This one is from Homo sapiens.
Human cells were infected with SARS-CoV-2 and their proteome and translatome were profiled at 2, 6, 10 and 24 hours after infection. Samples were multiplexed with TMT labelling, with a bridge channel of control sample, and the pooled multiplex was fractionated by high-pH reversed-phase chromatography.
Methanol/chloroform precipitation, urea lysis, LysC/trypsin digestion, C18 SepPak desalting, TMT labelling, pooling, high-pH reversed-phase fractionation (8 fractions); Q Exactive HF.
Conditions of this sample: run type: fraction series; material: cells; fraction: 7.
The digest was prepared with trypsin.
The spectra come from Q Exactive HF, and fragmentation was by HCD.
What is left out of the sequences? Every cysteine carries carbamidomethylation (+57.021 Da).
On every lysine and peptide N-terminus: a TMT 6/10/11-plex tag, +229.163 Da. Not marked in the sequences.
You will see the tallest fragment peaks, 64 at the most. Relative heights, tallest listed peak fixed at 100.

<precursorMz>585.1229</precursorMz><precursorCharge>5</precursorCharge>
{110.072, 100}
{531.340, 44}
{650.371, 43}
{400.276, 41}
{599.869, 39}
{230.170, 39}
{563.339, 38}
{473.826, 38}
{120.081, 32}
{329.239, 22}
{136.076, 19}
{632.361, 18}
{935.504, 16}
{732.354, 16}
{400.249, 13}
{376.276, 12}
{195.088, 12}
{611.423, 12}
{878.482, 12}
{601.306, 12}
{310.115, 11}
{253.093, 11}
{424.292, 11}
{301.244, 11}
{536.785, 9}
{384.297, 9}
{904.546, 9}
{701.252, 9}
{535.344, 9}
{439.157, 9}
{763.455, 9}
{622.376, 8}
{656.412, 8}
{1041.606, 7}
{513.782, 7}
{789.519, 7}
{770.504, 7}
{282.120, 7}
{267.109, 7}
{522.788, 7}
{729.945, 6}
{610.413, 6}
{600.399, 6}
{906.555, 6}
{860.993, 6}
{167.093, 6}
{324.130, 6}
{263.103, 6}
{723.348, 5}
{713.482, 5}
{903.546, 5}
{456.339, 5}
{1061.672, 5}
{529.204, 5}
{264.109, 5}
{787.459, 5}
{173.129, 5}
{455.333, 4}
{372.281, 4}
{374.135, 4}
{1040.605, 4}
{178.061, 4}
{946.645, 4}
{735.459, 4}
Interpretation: VAYSLN[Deamidated]GHEFDFIHDVNKK - very strong
Modified residues: deamidation on N6
Formula: C126[13C]12H208N29[15N]3O37
Monoisotopic mass: 2920.5692 Da
Share of listed intensity explained: 84%
Bond coverage: 17 of 18
From protein: Lactadherin (MFGE8, Q08431)
Position in protein: 160-178
Precursor neutral mass: 2920.578 Da
Explained peaks: 110.072 -> immonium H, 120.081 -> immonium F, 136.076 -> immonium Y, 167.093 -> internal GH-CO, 195.088 -> internal GH, 230.170 -> whole tag, 253.093 -> internal HD, 263.103 -> internal FD, 267.109 -> internal HE, 301.244 -> a1, 310.115 -> internal N[Deamidated]GH, 324.130 -> internal GHE, 329.239 -> b1, 372.281 -> a2, 376.276 -> y1, 400.249 -> y6^3, 400.276 -> b2, 424.292 -> y3^2, 439.157 -> internal N[Deamidated]GHE, 473.826 -> y4^2, 529.204 -> internal HEFD, 531.340 -> y5^2, 535.344 -> a3, 536.785 -> b8^2, 563.339 -> b3, 599.869 -> y6^2, 601.306 -> b9^2, 622.376 -> a4, 632.361 -> b4-H2O, 650.371 -> b4, 656.412 -> y7^2, 723.348 -> b11-H2O^2, 729.945 -> y8^2, 732.354 -> b11^2, 735.459 -> a5, 763.455 -> b5, 787.459 -> y9^2, 860.993 -> y10^2, 878.482 -> b6, 935.504 -> b7, 946.645 -> y4, 1061.672 -> y5